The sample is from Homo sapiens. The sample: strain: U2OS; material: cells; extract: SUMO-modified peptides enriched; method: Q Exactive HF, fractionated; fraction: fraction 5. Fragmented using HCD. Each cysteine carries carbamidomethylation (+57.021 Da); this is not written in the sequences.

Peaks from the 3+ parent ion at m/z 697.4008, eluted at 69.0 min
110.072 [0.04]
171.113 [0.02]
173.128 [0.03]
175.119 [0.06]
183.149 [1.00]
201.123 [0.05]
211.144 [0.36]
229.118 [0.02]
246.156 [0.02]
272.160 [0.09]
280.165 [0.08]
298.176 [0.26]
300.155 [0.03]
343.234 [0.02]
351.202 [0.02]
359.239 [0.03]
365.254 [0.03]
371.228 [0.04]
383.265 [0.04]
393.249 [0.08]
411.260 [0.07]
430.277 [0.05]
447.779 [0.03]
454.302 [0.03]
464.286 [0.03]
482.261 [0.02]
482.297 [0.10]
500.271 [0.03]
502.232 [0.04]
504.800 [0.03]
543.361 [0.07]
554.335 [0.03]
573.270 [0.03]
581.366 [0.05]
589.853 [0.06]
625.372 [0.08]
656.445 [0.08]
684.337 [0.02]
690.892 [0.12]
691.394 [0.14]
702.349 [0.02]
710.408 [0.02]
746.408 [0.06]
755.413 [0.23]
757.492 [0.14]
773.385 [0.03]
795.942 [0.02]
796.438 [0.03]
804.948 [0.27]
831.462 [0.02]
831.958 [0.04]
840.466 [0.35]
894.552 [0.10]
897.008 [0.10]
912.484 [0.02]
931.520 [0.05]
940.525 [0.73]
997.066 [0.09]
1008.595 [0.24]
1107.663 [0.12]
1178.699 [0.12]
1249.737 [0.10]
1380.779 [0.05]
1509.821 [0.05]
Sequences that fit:
1. PISLAVEMAAVNHTILALAR 0.99
PTMs: none
Formula: C93H160N26O26S
Explained intensity: 96%
Source protein: Homeobox-containing protein 1 (HMBOX1, Q6NT76)
Precursor neutral mass: 2089.181 Da
Fragment annotation: 110.072: H immonium, 171.113: int AV, 173.128: int IS-CO, 175.119: y_1, 183.149: a_2, 201.123: int IS, 211.144: b_2, 229.118: int VE, 246.156: y_2, 272.160: int SLA, 280.165: b_3-H2O, 298.176: b_3, 300.155: int AVE, 359.239: y_3, 371.228: int SLAV, 383.265: a_4, 393.249: b_4-H2O, 411.260: b_4, 430.277: y_4, 447.779: y_8^2, 454.302: a_5, 464.286: b_5-H2O, 482.297: b_5, 504.800: y_9^2, 543.361: y_5, 554.335: y_10^2, 581.366: b_6, 589.853: y_11^2, 625.372: y_12^2, 656.445: y_6, 690.892: y_13^2, 691.394: precursor-H2O^3, 710.408: b_7, 746.408: y_14-H2O^2, 755.413: y_14^2, 757.492: y_7, 795.942: y_15-H2O^2, 796.438: y_15-NH3^2, 804.948: y_15^2, 831.462: y_16-H2O^2, 831.958: y_16-NH3^2, 840.466: y_16^2, 894.552: y_8, 897.008: y_17^2, 912.484: b_9, 931.520: y_18-H2O^2, 940.525: y_18^2, 997.066: y_19^2, 1008.595: y_9, 1107.663: y_10, 1178.699: y_11, 1249.737: y_12, 1380.779: y_13, 1509.821: y_14